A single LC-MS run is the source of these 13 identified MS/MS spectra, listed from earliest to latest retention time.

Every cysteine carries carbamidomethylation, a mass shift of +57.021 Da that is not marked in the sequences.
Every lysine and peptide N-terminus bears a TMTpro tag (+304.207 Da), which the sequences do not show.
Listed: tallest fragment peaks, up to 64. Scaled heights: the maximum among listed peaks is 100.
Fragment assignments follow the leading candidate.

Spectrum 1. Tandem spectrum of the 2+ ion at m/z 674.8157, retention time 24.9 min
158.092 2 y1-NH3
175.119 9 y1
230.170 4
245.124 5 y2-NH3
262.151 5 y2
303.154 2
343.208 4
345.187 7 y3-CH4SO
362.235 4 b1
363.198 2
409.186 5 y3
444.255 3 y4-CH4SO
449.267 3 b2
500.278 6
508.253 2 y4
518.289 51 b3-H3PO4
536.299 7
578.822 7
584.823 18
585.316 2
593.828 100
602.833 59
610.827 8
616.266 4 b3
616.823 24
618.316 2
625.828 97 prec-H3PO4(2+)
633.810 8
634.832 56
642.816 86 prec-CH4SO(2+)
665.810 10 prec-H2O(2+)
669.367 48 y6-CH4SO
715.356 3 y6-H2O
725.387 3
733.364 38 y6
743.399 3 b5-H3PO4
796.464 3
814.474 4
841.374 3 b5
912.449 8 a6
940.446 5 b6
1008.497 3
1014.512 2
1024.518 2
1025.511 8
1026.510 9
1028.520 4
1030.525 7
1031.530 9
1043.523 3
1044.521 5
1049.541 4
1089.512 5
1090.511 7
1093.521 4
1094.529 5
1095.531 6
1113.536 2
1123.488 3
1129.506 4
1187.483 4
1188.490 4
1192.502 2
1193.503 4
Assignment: GSS(+79.97)PQVM(+15.99)SR (confidence 99%)
PTMs: phosphorylation on S3 and oxidation on M7
Mass error: -0.7 ppm
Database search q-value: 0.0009
Measured neutral mass: 1347.617 Da

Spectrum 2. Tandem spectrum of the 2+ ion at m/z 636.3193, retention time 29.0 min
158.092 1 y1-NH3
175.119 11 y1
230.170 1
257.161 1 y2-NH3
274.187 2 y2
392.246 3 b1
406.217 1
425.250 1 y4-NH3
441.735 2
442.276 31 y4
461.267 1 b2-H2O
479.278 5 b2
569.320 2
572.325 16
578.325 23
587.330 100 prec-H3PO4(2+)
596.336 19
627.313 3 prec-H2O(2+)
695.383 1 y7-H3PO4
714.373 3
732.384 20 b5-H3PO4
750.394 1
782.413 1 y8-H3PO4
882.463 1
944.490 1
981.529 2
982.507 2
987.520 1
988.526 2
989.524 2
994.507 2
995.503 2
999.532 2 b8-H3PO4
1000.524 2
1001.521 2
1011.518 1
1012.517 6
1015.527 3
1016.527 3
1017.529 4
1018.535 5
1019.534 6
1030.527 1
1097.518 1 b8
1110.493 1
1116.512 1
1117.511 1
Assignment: SSPSS(+79.97)PAVR (confidence 90%); SSPS(+79.97)SPAVR (confidence 10%)
PTMs: phosphorylation on S5
Mass error: -0.2 ppm
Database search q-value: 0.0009
Measured neutral mass: 1270.624 Da

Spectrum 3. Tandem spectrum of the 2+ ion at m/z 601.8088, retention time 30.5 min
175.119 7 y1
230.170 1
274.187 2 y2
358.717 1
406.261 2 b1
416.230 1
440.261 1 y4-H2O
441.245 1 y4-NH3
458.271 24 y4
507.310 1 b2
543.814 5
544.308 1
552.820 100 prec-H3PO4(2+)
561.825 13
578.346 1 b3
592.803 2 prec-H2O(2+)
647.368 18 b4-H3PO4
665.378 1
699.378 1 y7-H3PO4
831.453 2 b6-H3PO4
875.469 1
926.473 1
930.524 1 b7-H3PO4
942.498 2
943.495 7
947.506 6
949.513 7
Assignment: TTAS(+79.97)PSVR (confidence 98%)
PTMs: phosphorylation on S4
Mass error: +0.2 ppm
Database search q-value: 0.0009
Measured neutral mass: 1201.603 Da

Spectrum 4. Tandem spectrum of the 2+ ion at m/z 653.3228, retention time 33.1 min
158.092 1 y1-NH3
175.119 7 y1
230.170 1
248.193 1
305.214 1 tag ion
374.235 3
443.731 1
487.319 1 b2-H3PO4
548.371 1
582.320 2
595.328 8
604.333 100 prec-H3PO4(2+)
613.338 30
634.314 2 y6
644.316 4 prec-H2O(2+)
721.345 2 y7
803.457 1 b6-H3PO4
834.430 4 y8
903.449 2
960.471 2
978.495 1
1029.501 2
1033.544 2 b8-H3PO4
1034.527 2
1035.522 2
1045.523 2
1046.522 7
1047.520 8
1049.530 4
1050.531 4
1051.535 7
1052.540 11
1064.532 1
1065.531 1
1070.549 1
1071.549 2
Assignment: S(+79.97)LSGTATER (confidence 99%)
PTMs: phosphorylation on S1
Mass error: +1.0 ppm
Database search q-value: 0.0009
Measured neutral mass: 1304.631 Da

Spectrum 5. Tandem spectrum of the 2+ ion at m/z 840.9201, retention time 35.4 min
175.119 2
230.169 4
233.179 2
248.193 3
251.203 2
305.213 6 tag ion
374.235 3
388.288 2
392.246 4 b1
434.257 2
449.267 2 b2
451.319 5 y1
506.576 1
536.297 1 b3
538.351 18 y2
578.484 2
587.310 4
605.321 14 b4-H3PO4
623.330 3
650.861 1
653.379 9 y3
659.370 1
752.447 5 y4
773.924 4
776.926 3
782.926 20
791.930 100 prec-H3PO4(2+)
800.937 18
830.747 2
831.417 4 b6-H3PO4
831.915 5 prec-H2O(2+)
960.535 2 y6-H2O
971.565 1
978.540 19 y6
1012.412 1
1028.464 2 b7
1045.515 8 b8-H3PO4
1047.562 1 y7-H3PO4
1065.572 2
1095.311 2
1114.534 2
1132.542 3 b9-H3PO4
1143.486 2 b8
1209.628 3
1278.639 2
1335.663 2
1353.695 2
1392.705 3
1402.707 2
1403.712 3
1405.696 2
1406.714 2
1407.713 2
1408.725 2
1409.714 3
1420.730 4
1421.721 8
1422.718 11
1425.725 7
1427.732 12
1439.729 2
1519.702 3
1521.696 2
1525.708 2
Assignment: SGSS(+79.97)PEVDSK (confidence 95%)
PTMs: phosphorylation on S4
Mass error: -0.5 ppm
Measured neutral mass: 1679.826 Da

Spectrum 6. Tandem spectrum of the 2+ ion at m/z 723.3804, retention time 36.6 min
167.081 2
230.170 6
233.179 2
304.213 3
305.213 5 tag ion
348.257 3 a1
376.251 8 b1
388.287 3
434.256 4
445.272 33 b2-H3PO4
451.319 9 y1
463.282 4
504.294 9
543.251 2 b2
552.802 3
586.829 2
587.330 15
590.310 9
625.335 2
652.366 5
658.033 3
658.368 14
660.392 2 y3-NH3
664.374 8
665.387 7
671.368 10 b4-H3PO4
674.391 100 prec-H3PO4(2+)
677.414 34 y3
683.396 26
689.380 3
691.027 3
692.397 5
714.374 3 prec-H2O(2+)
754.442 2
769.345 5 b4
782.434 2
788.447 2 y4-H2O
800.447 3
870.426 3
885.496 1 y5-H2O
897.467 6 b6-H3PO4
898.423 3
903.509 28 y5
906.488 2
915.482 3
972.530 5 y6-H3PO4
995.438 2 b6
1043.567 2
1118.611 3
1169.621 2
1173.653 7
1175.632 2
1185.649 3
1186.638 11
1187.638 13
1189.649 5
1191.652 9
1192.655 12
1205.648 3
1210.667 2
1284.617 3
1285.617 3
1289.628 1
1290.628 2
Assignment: AS(+79.97)PEPEK (confidence 90%)
PTMs: phosphorylation on S2
Mass error: +0.2 ppm
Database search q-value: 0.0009
Measured neutral mass: 1444.746 Da

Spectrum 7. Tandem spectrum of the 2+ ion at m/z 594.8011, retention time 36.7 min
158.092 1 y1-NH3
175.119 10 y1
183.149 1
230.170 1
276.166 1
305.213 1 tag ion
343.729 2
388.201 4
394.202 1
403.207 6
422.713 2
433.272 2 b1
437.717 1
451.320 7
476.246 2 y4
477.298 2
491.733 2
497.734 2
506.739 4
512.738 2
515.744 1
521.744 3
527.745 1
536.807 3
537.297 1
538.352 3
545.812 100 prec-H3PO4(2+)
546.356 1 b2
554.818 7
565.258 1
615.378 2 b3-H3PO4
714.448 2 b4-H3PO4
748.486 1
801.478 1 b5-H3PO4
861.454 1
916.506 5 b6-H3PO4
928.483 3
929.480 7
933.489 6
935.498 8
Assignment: QLS(+79.97)VSDR (confidence 98%)
PTMs: phosphorylation on S3
Mass error: +0.4 ppm
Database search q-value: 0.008
Measured neutral mass: 1187.588 Da

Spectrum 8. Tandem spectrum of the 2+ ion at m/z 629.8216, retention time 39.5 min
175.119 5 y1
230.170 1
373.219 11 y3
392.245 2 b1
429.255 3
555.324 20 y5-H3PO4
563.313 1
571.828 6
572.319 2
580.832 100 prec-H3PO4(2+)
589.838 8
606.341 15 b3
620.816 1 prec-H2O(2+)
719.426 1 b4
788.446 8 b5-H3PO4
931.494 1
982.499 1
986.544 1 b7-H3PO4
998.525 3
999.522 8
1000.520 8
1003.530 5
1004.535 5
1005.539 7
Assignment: SVDIS(+79.97)PTR (confidence 99%)
PTMs: phosphorylation on S5
Mass error: -0.3 ppm
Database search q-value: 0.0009
Measured neutral mass: 1257.629 Da

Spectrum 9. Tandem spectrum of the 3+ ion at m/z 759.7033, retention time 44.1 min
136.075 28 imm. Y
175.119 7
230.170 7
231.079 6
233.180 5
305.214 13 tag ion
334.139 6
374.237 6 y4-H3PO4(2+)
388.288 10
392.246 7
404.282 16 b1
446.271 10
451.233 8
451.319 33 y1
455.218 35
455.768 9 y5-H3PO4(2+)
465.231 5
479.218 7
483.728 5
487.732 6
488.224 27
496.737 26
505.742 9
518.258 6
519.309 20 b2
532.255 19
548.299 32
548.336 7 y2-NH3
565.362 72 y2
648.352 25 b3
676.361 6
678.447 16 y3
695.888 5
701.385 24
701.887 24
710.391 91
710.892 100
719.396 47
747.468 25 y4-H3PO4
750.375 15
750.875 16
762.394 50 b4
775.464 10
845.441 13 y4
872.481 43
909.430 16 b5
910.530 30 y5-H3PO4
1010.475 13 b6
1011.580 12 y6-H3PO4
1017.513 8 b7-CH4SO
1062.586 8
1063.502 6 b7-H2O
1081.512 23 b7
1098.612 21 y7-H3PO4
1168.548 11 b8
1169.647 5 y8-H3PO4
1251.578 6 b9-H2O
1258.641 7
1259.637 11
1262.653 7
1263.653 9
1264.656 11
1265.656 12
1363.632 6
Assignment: VDENM(+15.99)TASTYS(+79.97)LNK (confidence 99%)
PTMs: oxidation on M5 and phosphorylation on S11
Mass error: -0.5 ppm
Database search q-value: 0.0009
Measured neutral mass: 2276.088 Da

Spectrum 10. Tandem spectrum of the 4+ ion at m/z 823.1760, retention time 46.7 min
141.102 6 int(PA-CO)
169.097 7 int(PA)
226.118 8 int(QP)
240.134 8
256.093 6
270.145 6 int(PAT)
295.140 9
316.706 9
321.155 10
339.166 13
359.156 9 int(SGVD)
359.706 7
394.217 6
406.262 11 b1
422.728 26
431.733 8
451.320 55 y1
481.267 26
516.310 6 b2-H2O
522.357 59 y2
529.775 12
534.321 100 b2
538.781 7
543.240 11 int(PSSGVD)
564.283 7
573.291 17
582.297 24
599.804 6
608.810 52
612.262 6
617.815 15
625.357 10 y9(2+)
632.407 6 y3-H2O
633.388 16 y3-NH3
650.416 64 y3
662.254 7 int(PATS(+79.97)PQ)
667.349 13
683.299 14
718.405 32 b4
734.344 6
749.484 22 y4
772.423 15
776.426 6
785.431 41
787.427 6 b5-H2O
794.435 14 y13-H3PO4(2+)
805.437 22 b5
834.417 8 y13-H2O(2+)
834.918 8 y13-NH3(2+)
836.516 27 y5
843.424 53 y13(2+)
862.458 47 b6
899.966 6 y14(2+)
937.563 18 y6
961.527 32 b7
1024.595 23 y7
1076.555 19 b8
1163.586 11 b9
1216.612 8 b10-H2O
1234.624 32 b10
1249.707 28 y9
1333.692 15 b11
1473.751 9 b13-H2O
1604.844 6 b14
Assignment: TQPSSGVDSAVGTLPATS(+79.97)PQSTSVQAK (confidence 85%); TQPSSGVDSAVGTLPAT(+79.97)SPQSTSVQAK (confidence 10%)
PTMs: phosphorylation on S18
Mass error: +0.4 ppm
Measured neutral mass: 3288.675 Da

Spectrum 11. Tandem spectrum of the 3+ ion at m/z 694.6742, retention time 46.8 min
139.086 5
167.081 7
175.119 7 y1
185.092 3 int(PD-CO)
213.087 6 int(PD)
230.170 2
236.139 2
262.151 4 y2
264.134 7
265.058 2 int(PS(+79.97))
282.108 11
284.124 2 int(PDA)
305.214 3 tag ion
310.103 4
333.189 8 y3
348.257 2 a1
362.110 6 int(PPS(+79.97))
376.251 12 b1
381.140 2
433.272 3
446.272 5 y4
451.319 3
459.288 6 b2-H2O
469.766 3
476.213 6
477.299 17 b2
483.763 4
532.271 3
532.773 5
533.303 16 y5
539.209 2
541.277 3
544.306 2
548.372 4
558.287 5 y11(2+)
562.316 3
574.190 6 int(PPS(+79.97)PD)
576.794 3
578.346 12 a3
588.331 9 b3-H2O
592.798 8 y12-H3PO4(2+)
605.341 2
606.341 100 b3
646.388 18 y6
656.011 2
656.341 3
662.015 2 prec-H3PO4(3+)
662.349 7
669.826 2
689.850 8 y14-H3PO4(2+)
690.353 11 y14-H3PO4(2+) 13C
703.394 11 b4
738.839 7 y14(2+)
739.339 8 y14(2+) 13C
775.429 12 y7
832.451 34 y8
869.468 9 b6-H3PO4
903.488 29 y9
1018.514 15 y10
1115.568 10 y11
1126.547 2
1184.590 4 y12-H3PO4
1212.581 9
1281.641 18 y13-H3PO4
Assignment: ATEPPS(+79.97)PDAGELSLASR (confidence 99%)
PTMs: phosphorylation on S6
Mass error: +0.2 ppm
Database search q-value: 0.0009
Measured neutral mass: 2081.001 Da

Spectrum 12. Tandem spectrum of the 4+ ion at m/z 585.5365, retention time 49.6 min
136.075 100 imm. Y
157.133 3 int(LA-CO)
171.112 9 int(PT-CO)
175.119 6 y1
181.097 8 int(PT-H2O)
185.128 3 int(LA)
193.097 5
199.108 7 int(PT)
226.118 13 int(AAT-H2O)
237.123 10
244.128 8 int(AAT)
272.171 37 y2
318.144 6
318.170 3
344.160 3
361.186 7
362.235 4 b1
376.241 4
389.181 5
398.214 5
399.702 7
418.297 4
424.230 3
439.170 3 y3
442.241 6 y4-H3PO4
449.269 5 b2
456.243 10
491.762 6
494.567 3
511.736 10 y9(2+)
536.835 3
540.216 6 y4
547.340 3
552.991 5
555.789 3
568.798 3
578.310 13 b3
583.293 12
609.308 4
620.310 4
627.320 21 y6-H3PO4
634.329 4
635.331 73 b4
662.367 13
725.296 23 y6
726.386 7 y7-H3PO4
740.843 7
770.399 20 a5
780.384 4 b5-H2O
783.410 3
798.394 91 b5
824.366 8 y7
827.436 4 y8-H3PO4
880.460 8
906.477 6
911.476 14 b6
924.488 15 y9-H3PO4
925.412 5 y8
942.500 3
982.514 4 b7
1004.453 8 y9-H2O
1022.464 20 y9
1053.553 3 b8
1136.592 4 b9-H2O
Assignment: GSEGYLAATYPTVGQTS(+79.97)PR (confidence 98%)
PTMs: phosphorylation on S17
Mass error: +0.1 ppm
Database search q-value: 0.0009
Measured neutral mass: 2338.117 Da

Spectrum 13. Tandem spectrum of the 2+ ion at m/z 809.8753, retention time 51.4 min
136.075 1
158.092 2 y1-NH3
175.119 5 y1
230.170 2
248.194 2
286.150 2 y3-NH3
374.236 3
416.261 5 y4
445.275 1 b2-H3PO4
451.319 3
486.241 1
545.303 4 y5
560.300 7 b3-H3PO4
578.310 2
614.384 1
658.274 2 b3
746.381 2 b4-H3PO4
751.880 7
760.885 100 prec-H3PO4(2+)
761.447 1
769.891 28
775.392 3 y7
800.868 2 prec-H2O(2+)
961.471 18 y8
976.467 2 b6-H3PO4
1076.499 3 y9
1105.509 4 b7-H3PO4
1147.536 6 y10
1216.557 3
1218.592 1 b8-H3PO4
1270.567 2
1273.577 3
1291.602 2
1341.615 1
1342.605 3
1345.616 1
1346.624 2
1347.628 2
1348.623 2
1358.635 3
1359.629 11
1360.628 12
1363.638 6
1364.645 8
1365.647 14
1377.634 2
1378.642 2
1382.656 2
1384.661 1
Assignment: S(+79.97)ADWTEELGAR (confidence 99%)
PTMs: phosphorylation on S1
Mass error: -0.0 ppm
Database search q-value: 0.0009
Measured neutral mass: 1617.736 Da

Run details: Sample organism: Homo sapiens. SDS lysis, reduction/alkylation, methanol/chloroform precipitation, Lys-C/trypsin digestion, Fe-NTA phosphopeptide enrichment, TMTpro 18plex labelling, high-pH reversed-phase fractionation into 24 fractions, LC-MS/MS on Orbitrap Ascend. Sample conditions: run type: fraction series; extract: Fe-NTA phosphopeptide enrichment; fraction: 8. The proteins were cleaved with trypsin. Instrument used: Orbitrap Ascend. Fragmentation used: HCD.